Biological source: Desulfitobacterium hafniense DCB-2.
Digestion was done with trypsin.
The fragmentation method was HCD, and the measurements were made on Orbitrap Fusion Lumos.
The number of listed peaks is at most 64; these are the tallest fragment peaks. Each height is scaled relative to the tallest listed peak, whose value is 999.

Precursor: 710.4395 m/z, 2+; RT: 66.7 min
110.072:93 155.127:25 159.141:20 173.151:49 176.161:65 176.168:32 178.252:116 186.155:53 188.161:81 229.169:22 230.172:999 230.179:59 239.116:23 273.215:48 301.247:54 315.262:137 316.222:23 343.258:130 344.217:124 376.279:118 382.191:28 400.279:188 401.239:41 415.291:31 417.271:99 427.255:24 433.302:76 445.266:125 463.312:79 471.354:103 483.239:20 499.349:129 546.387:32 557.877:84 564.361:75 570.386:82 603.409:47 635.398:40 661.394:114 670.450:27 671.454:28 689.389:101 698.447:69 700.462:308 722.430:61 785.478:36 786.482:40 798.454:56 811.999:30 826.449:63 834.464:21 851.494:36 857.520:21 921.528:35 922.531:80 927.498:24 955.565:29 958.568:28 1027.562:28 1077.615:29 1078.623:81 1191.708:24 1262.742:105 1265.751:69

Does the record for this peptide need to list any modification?
Yes, the peptide carries a TMT 6/10/11-plex tag on the N-terminus and a TMT 6/10/11-plex tag on K10.

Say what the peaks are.
* 376.279 = y1 +K(tmt)
* 463.312 = y2 +S
* 564.361 = y3 +T
* 635.398 = y4 +A
* 722.430 = y5 +S
* 921.528 = y7 +AQ
* 1077.615 = y9 +GV
* 343.258 = b1 +(tmt)-I
* 400.279 = b2 +G
* 499.349 = b3 +V
* 570.386 = b4 +A
* 698.447 = b5 +Q
* 785.478 = b6 +S
* 1027.562 = b9-17
* 315.262 = a1
* 471.354 = a3
* 670.450 = a5
* 230.172 = intact tag

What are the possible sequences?
(tmt)-IGVAQSATSK(tmt)
ID confidence: near certain, 99%

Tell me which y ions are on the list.
y1, y2, y3, y4, y5, y7 and y9.

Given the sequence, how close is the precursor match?
Expected m/z 710.4322; deviation +10.3 ppm.

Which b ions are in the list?
b1, b2, b3, b4, b5 and b6.

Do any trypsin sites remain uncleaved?
No site was missed.